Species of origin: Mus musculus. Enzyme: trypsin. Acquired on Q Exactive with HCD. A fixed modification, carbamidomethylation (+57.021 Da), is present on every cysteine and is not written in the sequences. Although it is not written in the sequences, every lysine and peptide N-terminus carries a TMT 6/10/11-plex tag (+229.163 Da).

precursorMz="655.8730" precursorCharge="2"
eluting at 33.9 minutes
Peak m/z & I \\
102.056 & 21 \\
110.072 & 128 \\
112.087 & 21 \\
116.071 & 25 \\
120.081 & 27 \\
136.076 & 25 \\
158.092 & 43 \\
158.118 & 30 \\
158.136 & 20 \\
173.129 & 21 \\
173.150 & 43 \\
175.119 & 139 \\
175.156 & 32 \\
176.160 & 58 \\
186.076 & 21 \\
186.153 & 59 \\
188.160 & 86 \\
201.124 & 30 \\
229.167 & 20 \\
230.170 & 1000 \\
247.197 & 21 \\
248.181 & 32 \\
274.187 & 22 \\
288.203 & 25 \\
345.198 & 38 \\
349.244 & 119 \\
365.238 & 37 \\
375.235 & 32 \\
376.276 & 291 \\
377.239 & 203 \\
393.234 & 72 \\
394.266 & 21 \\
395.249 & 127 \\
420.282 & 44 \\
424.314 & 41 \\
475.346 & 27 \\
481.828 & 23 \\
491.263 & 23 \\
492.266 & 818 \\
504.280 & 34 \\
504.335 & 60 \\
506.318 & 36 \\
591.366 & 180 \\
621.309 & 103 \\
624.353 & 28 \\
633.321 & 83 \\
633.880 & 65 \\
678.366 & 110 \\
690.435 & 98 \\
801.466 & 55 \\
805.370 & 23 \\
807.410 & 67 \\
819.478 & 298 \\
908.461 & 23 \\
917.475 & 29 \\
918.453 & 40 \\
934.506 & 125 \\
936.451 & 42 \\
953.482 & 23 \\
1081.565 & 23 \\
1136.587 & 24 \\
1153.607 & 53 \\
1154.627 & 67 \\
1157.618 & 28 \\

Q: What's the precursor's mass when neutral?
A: The neutral mass is 1309.731 Da, from (m/z − 1.00728) × 2.

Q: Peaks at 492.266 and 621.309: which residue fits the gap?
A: The residue mass of glutamate (E) is 129.043, which matches the gap of 129.043.

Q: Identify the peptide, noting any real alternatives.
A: FN(+0.98)EVSQK
Match probability: 0.99

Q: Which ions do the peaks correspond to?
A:
- 102.056: immonium E
- 120.081: immonium F
- 230.170: whole tag
- 349.244: a1
- 376.276: y1
- 377.239: b1
- 492.266: b2
- 504.335: y2
- 591.366: y3
- 621.309: b3
- 690.435: y4
- 801.466: y5-H2O
- 807.410: b5
- 819.478: y5
- 934.506: y6

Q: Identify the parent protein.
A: Fibrillin-1 (Fbn1, Q61554), residues 279 to 285.

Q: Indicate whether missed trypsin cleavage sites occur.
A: Zero.

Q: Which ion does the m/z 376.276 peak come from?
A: m/z 376.276 is y1: the last residue (K), charge 1+.